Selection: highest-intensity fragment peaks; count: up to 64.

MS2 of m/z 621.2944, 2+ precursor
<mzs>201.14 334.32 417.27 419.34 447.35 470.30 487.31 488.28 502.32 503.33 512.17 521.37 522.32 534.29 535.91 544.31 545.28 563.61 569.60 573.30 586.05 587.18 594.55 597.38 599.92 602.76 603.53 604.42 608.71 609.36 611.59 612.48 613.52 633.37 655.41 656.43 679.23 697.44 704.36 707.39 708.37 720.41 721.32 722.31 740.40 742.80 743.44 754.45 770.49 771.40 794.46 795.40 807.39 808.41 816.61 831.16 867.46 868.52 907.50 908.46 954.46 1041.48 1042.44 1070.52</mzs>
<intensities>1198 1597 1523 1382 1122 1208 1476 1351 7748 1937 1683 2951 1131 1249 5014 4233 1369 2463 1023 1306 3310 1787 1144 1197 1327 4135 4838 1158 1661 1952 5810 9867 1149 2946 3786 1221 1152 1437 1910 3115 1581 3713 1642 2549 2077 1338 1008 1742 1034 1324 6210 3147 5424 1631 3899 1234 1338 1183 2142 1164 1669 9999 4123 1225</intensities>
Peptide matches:
#1 TVSFSSMPTER - 99%
PTMs: none; Elemental formula: C52H84N14O19S; Calculated monoisotopic mass: 1240.5758 Da; Error: -1.2 ppm; Intensity explained: 39%; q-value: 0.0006; Protein match: Phosphoinositide phospholipase C (CGI_10013004, K1PZR1); Residues: 75-85; Taxon: Magallana gigas; Precursor neutral mass: 1240.574 Da
Ions assigned: 502.32 -> y4, 633.37 -> y5, 720.41 -> y6, 807.39 -> y7, 954.46 -> y8, 1041.48 -> y9, 521.37 -> y9++, 201.14 -> b2, 609.36 -> b6, 740.40 -> b7, 417.27 -> b4-H2O, 722.31 -> b7-H2O, 612.48 -> prec-H2O++, 503.33 -> y4 13C, 721.32 -> y6 13C, 808.41 -> y7 13C, 1042.44 -> y9 13C

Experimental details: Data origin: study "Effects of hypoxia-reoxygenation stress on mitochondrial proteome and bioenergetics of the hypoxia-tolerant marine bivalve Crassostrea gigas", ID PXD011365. The origin of the sample is Magallana gigas. Sample conditions: material: gill mitochondria; extract: phosphoprotein-enriched mitochondrial proteins. Cleavage enzyme: trypsin. Fragments were measured at unit resolution, so match them within 0.5 m/z.